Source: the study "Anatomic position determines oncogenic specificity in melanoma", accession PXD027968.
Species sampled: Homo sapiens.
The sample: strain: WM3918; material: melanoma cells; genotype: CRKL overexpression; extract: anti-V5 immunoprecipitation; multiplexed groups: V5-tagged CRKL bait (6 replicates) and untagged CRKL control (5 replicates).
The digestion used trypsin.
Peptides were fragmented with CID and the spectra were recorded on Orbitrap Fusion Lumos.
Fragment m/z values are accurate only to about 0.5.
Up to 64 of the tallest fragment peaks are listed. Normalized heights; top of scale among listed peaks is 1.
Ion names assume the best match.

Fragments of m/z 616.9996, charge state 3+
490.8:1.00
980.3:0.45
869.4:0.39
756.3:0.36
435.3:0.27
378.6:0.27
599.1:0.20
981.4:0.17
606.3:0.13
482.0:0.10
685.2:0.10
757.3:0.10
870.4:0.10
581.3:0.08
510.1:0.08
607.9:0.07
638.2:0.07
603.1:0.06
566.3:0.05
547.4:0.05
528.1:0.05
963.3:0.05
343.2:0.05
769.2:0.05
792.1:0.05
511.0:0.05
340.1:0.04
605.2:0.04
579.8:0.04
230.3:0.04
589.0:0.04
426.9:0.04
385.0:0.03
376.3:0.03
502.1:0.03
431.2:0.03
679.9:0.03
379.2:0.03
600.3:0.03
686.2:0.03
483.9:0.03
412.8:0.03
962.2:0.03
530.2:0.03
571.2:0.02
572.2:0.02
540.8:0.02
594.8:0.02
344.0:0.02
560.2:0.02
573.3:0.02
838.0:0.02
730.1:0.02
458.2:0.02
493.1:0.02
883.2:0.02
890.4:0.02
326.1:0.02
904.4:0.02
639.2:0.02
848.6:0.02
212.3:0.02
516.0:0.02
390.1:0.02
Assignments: b5++ at 378.6, b6++ at 435.3, b2 at 458.2, y8-NH3++ or y8-H2O++ at 482.0, y8++ at 490.8, b8++ at 540.8, b3 at 571.2, b9++ at 606.3, y5 at 638.2, y5 iso1 at 639.2, b10++ at 679.9, b4 at 685.2, b4 iso1 at 686.2, b5 at 756.3, b5 iso1 at 757.3, y6 at 769.2, b6 at 869.4, b6 iso1 at 870.4, y7 at 883.2, y8-NH3 at 963.3, y8 at 980.3, y8 iso1 at 981.4
Match: (tmt)-DLLNALPNMFTNTR
Certainty: secure
Other candidates: none found
Modified residues: a TMT 6/10/11-plex tag on the N-terminus
Formula: C78[13C]4H134N21[15N]O24S
Precursor error: +0.2 ppm
Bonds covered: 9 of 13
Protein's organism: Homo sapiens
Neutral mass: 1847.977 Da